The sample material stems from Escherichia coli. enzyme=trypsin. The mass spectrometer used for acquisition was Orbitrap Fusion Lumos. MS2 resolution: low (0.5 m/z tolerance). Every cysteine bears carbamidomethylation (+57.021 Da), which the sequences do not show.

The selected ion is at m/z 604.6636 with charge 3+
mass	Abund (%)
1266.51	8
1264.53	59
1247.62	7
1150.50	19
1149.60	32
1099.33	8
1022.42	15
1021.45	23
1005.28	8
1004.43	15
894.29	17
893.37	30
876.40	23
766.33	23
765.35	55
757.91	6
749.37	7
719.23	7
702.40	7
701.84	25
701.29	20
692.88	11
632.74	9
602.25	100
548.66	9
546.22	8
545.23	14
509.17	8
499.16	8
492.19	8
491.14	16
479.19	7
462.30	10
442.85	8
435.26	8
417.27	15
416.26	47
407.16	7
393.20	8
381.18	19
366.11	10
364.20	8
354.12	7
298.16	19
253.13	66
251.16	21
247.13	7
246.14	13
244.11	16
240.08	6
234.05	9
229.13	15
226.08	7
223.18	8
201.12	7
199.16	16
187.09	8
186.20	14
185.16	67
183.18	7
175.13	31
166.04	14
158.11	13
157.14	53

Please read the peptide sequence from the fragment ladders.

The precursor, m/z 604.6636 with charge state 3+, has neutral mass 1810.969 Da.

y fragments, read from the C-terminus, starting with one water and one proton (19.018):
y1 175.13: +156.11 = R
y2 246.14: +71.01 = A
y4 416.26: +170.12 = perhaps A + V, or G + L/I (order unknown)
y5 545.23: +128.97 = E
y6 602.25: +57.02 = G
y7 765.35: +163.10 = Y
y8 893.37: +128.02 = K/Q
y9 1021.45: +128.08 = K/Q
y10 1149.60: +128.15 = K/Q
y11 1264.53: +114.93 = D
Last y ion to MH+: 547.45 = a gap that this step does not resolve

Beginning at a proton (1.007), read the b ions from the N-terminus:
b2 185.16: +184.15 = perhaps A + L/I, or P + S (order unknown)
b3 298.16: +113.00 = L/I

b 298.16 plus y 1264.53 differs from the neutral mass plus two protons by 250.29 = perhaps H + L/I, or S + Y (order unknown)

That gives [184.15]L[250.29]D(K/Q)(K/Q)(K/Q)YGE[170.12]AR; these steps do not settle the rest. Mass does not tell L from I, so L stands for either.

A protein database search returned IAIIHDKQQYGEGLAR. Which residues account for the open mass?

184.15: IA, 184.121 by calculation
250.29: IH, 250.143 by calculation
170.12: GL, 170.106 by calculation
Peptide mass: 1810.969 Da (calculated).

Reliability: 0.99
Assignments: y1 at 175.13; y2 at 246.14; y4 at 416.26; y5 at 545.23; y6 at 602.25; y7 at 765.35; y8 at 893.37; y9 at 1021.45; y10 at 1149.60; y11 at 1264.53; y11^2 at 632.74; y12^2 at 701.84; y13^2 at 757.91; b2 at 185.16; b3 at 298.16; y2-NH3 at 229.13; y8-NH3 at 876.40; y9-NH3 at 1004.43; y11-NH3 at 1247.62; b4-H2O at 393.20; a2 at 157.14; y4+i at 417.27; y7+i at 766.33; y8+i at 894.29; y9-NH3+i at 1005.28; y9+i at 1022.42; y10+i at 1150.50